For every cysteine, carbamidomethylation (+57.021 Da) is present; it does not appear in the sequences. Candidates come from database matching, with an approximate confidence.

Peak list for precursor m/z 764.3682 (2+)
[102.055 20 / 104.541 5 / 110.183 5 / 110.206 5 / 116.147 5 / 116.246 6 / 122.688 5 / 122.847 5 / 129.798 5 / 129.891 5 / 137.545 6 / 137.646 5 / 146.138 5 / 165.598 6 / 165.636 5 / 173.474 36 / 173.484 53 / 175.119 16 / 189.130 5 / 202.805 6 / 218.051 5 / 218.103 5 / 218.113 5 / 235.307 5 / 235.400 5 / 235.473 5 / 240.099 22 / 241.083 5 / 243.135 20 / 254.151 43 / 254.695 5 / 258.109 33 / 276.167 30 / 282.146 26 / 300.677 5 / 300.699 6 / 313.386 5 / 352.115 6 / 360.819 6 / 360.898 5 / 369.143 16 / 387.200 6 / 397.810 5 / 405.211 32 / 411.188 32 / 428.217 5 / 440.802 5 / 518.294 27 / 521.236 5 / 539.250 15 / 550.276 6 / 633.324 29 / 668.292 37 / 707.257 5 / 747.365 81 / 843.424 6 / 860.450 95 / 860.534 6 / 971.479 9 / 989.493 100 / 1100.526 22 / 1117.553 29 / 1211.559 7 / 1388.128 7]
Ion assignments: y1 at 175.119, y2 at 276.167, y3 at 405.211, y4 at 518.294, y5 at 633.324, y6 at 747.365, y7 at 860.450, y8 at 989.493, y9 at 1117.553, b3 at 282.146, b4 at 411.188, b5 at 539.250, b6 at 668.292, y3-H2O at 387.200, y7-NH3 at 843.424, y8-H2O at 971.479, y9-NH3 at 1100.526, y9-H2O^2 at 550.276, b5-H2O at 521.236, a3 at 254.151, int. EQ-H2O at 240.099, int. IE at 243.135, int. EQ at 258.109, int. GIEQ at 428.217, immonium E at 102.055
Proposed sequence: (-17.03)-QGIEQELNDLETR, probability 99%
Mods: cyclisation to pyroglutamate on the N-terminus
Chemical formula: C63H102N18O26
Calculated monoisotopic mass: 1526.7213 Da
Precursor mass error: +0.4 ppm
Intensity explained: 72%
Taxon: Nitratidesulfovibrio vulgaris
Observed mass: 1526.722 Da
Residues whose order the peaks leave open: Q1-I3

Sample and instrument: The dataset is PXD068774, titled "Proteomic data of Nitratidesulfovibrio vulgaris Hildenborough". The origin of the sample is Nitratidesulfovibrio vulgaris str. Hildenborough. Recorded for this sample: strain: Hildenborough DSM 644; material: whole cell pellet; treatment: no sulfamethoxazole; dose: 0 µM; medium: hydrogen, acetate, sulfate; time: day 31, late stationary phase; extract: tryptic digest of crude extract. Digest: trypsin. Instrument and fragmentation method: Orbitrap Fusion, HCD.